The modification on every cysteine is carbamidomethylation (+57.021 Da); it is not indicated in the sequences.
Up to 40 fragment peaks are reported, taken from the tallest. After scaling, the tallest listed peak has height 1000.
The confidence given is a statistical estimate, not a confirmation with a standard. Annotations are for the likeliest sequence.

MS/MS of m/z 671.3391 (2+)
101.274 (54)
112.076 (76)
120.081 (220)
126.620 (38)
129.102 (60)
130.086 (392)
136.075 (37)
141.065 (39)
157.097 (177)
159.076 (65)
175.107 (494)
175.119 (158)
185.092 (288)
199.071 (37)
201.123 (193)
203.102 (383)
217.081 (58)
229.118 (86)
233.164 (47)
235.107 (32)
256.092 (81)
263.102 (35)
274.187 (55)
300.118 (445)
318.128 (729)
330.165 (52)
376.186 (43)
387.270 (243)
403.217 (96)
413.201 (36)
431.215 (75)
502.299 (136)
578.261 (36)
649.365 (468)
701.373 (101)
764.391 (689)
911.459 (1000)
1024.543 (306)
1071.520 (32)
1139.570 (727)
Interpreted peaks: 911.459 is y7, 318.128 is b3, 1139.570 is y9, 764.391 is y6, 175.107 is a2, 649.365 is y5, 300.118 is b3-18, 203.102 is b2, 1024.543 is y8, 185.092 is b2-18, 387.270 is y3, 120.081 is imm F, 201.123 is internal DL-28, 175.119 is y1, 502.299 is y4, 403.217 is a4, 229.118 is internal DL, 431.215 is b4, 217.081 is internal TD, 274.187 is y2, 330.165 is internal TDL, 376.186 is internal DLF, 199.071 is internal TD-18, 413.201 is b4-18, 263.102 is internal FD, 235.107 is internal FD-28
Proposed peptide: TTDLFDFDLVR
Match probability: 0.99
PTMs: none | Molecular formula: C61H92N14O20 | Error: +1.8 ppm | Share of listed intensity explained: 85% | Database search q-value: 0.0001 | Stretches of unproven order: none

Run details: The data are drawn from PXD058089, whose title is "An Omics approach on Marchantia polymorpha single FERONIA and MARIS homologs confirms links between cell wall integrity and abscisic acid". The sample was obtained from Marchantia polymorpha. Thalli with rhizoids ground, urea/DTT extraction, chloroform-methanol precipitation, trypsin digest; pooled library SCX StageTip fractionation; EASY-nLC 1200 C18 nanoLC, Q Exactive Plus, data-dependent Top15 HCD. Conditions of this sample: run type: fraction series; material: thallus with rhizoids; pooled conditions: Tak-1, Tak-2, Mpfer-1, Mpmri-1; extract: strong cation exchange fractionation; fraction: SCX fraction 7. Protein digestion was performed with trypsin. MS2 spectra: HCD, acquired on Q Exactive Plus.